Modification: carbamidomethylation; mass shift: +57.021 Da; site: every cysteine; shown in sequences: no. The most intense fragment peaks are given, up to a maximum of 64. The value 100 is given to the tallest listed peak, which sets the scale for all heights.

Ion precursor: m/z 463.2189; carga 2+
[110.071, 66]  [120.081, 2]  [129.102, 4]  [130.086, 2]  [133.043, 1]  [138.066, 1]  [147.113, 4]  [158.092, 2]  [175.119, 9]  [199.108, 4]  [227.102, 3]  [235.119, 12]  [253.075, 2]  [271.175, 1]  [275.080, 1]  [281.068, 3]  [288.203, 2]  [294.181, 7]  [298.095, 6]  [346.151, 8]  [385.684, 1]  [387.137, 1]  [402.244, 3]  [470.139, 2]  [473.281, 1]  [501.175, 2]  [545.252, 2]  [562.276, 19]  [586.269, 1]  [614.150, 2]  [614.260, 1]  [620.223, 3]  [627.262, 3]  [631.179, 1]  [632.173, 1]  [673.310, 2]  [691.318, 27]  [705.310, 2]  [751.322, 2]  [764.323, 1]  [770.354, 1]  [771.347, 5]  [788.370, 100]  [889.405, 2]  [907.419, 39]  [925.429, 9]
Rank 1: HPECNLR (prob. 99%)
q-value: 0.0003 | Order not shown by the fragments: none
Interpreted peaks:
m/z 175.119: y1
m/z 288.203: y2
m/z 402.244: y3
m/z 562.276: y4
m/z 691.318: y5
m/z 788.370: y6
m/z 235.119: b2
m/z 751.322: b6
m/z 158.092: y1-17
m/z 271.175: y2-17
m/z 545.252: y4-17
m/z 673.310: y5-18
m/z 770.354: y6-18
m/z 771.347: y6-17
m/z 385.684: y6-18^2
m/z 346.151: b3-18
m/z 620.223: b5-18
m/z 925.429: p
m/z 199.108: int PE-28
m/z 227.102: int PE
m/z 275.080: int CN
m/z 501.175: int PECN
m/z 614.260: int PECNL
m/z 110.071: imm. H
m/z 133.043: imm. C(cam)

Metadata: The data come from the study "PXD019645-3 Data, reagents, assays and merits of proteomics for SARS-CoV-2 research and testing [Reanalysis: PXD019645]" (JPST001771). Conditions of this sample: material: cells. Peptides were produced with trypsin as the protease. Run on Orbitrap Fusion Lumos.